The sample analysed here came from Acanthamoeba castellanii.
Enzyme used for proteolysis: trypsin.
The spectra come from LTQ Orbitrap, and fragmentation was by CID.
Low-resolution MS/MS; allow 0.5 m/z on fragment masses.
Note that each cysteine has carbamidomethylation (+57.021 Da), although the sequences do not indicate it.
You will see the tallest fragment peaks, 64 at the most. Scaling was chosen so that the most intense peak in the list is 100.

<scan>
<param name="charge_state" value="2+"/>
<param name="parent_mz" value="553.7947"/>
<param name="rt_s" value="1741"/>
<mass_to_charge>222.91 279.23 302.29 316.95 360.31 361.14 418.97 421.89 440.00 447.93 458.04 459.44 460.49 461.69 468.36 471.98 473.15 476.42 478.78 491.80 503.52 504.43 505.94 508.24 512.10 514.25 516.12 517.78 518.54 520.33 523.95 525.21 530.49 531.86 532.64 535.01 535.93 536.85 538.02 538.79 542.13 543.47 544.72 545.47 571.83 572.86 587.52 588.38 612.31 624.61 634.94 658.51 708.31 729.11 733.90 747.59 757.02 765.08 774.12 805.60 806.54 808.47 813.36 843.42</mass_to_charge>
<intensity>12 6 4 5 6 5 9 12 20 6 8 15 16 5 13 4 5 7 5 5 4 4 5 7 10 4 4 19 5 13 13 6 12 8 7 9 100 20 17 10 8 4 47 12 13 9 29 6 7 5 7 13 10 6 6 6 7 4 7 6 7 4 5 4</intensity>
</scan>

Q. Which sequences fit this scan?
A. ATEFAGAVVNK - 99%

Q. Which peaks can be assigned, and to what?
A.
p-H2O 2+: 544.72
y6: 587.52
y4: 459.44
y7: 658.51
b5: 520.33
y5: 530.49
b8: 747.59
y3: 360.31
y8: 805.60
y6 isotope: 588.38
b3: 302.29

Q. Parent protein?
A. Uncharacterized protein (ACA1_108230, L8GF26), residues 154 to 164.

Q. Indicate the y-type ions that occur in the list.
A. y3, y4, y5, y6, y7 and y8.

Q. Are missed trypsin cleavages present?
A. No.

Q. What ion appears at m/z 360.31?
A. You are looking at y3 at m/z 360.31, which corresponds to the last 3 residues (VNK), charge 1+.